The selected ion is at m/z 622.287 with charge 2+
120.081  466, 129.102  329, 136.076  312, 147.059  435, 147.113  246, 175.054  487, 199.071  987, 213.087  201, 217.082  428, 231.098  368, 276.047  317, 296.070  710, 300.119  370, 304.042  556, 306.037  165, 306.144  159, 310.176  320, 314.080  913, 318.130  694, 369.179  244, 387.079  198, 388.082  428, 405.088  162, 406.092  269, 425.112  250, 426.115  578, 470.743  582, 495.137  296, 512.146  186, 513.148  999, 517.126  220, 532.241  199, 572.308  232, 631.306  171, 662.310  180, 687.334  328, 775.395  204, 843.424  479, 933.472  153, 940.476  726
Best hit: ACEPGVDYVYK
Assignment confidence: confident
PTMs: none
Chemical formula: C56H82N12O18S
Stretches of unproven order: A1-C2, G5-V6, Y8-V9
Assignments:
y1 147.113
y2 310.176
y4 572.308
y5 687.334
y7 843.424
y8 940.476
y8++ 470.743
b2 175.054
y1-H2O 129.102
a2 147.059
internal-PGVD 369.179
internal-PGVDY 532.241
internal-PGVDYV 631.306
Imm-Y 136.076

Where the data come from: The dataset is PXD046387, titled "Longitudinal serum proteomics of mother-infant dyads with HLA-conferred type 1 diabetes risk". Sample source (organism): Homo sapiens. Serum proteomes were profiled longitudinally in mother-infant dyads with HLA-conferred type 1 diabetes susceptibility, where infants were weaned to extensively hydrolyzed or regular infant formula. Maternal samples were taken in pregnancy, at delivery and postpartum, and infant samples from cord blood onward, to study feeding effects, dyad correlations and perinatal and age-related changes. Sample conditions: material: cord blood serum; clinical group: HLA-conferred type 1 diabetes risk; time: birth. For digestion, trypsin was used. Fragmentation was carried out by HCD, with Q Exactive HF as the instrument.